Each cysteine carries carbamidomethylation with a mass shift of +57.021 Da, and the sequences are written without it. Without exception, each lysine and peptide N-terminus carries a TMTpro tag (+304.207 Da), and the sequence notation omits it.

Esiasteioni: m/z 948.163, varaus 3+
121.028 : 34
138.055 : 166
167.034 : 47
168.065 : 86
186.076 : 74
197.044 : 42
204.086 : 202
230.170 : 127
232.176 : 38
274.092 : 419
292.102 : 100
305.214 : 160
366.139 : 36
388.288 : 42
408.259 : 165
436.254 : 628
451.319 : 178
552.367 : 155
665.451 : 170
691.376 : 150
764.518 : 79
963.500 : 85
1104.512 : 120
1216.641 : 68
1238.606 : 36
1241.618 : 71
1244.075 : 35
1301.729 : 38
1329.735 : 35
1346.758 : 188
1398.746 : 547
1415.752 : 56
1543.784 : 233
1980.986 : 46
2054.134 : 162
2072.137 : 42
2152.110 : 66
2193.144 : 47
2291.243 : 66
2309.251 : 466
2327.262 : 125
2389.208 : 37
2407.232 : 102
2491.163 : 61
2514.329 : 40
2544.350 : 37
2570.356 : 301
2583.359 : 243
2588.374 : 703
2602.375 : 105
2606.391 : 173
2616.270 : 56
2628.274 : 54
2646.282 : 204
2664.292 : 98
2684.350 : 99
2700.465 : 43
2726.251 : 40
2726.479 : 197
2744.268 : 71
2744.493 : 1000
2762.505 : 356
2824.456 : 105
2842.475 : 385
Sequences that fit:
* MPGTPGTGGRLS(ph)PENNQVLTK [0.90]
Mods: phosphorylation on S12
Elemental formula: C106[13C]14H203N30[15N]4O40PS
Calculated mass: 2841.4705 Da
Source protein: Transcription initiation factor TFIID subunit 12 (Taf12, A0A0G2JZ70)
Observed mass: 2841.467 Da
Order not shown by the fragments: P2-T4, P5-R10, P13-Q17
Explained peaks:
121.028 : 34 "?"
138.055 : 166 "?"
167.034 : 47 "?"
168.065 : 86 "?"
186.076 : 74 "?"
197.044 : 42 "?"
204.086 : 202 "?"
230.170 : 127 "?"
232.176 : 38 "?"
274.092 : 419 "?"
292.102 : 100 "?"
305.214 : 160 "intact tag"
366.139 : 36 "?"
388.288 : 42 "?"
408.259 : 165 "a1"
436.254 : 628 "b1"
451.319 : 178 "y1"
552.367 : 155 "y2"
665.451 : 170 "y3"
691.376 : 150 "b4"
764.518 : 79 "y4"
963.500 : 85 "?"
1104.512 : 120 "?"
1216.641 : 68 "b10"
1238.606 : 36 "?"
1241.618 : 71 "?"
1244.075 : 35 "?"
1301.729 : 38 "a11"
1329.735 : 35 "b11"
1346.758 : 188 "y9"
1398.746 : 547 "b12-98"
1415.752 : 56 "?"
1543.784 : 233 "?"
1980.986 : 46 "b17-98"
2054.134 : 162 "y17-98"
2072.137 : 42 "?"
2152.110 : 66 "y17"
2193.144 : 47 "b19-98"
2291.243 : 66 "?"
2309.251 : 466 "y20-98"
2327.262 : 125 "?"
2389.208 : 37 "y20-18"
2407.232 : 102 "y20"
2491.163 : 61 "?"
2514.329 : 40 "?"
2544.350 : 37 "?"
2570.356 : 301 "?"
2583.359 : 243 "?"
2588.374 : 703 "?"
2602.375 : 105 "?"
2606.391 : 173 "?"
2616.270 : 56 "?"
2628.274 : 54 "?"
2646.282 : 204 "?"
2664.292 : 98 "?"
2684.350 : 99 "?"
2700.465 : 43 "?"
2726.251 : 40 "?"
2726.479 : 197 "?"
2744.268 : 71 "?"
2744.493 : 1000 "?"
2762.505 : 356 "?"
2824.456 : 105 "?"
2842.475 : 385 "p"

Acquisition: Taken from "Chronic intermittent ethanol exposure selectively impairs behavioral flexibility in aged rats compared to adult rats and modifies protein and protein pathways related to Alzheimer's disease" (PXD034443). The sample comes from Rattus norvegicus. Experimental condition: material: hippocampus; time: aged (70 weeks old at start); extract: phosphopeptide enrichment; tmt mix: ethanol gavage and water gavage rats; fraction: 5. Cleavage enzyme: trypsin. The mass spectrometer was Q Exactive HF.